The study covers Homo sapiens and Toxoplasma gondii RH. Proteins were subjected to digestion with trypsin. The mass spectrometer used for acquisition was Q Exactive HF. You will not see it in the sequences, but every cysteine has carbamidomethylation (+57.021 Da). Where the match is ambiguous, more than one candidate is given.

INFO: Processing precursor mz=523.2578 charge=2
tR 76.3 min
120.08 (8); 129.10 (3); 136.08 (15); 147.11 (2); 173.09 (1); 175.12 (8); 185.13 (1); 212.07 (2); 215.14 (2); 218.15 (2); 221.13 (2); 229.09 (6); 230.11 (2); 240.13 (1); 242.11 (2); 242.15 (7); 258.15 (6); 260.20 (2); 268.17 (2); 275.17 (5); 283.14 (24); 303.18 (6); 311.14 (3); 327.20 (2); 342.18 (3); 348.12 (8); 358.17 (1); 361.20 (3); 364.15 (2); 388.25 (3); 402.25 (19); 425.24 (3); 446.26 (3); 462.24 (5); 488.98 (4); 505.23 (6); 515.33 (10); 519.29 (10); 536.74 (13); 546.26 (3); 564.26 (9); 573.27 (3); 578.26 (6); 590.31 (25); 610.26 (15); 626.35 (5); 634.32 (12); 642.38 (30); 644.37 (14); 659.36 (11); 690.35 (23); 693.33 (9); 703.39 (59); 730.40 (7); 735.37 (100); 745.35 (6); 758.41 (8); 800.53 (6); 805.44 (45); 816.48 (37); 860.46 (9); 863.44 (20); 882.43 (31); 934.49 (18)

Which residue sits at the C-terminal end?
Lysine [K].

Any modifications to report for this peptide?
Negative.

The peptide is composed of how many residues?
8 amino acid residues.

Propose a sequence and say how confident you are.
YFTDMIQK
Conf.: 99%
Also possible: none found

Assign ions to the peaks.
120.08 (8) Imm-F; 129.10 (3) y1-H2O; 136.08 (15) Imm-Y; 147.11 (2) y1; 173.09 (1) ?; 175.12 (8) ?; 185.13 (1) ?; 212.07 (2) ?; 215.14 (2) ?; 218.15 (2) ?; 221.13 (2) ?; 229.09 (6) ?; 230.11 (2) ?; 240.13 (1) ?; 242.11 (2) ?; 242.15 (7) ?; 258.15 (6) y2-NH3; 260.20 (2) ?; 268.17 (2) ?; 275.17 (5) y2; 283.14 (24) a2; 303.18 (6) ?; 311.14 (3) b2; 327.20 (2) ?; 342.18 (3) ?; 348.12 (8) int(TDM); 358.17 (1) ?; 361.20 (3) ?; 364.15 (2) int(FTD); 388.25 (3) y3; 402.25 (19) ?; 425.24 (3) ?; 446.26 (3) ?; 462.24 (5) ?; 488.98 (4) ?; 505.23 (6) ?; 515.33 (10) ?; 519.29 (10) y4; 536.74 (13) ?; 546.26 (3) ?; 564.26 (9) ?; 573.27 (3) ?; 578.26 (6) ?; 590.31 (25) ?; 610.26 (15) ?; 626.35 (5) ?; 634.32 (12) y5; 642.38 (30) ?; 644.37 (14) ?; 659.36 (11) ?; 690.35 (23) ?; 693.33 (9) ?; 703.39 (59) ?; 730.40 (7) ?; 735.37 (100) y6; 745.35 (6) ?; 758.41 (8) ?; 800.53 (6) ?; 805.44 (45) ?; 816.48 (37) ?; 860.46 (9) ?; 863.44 (20) ?; 882.43 (31) y7; 934.49 (18) ?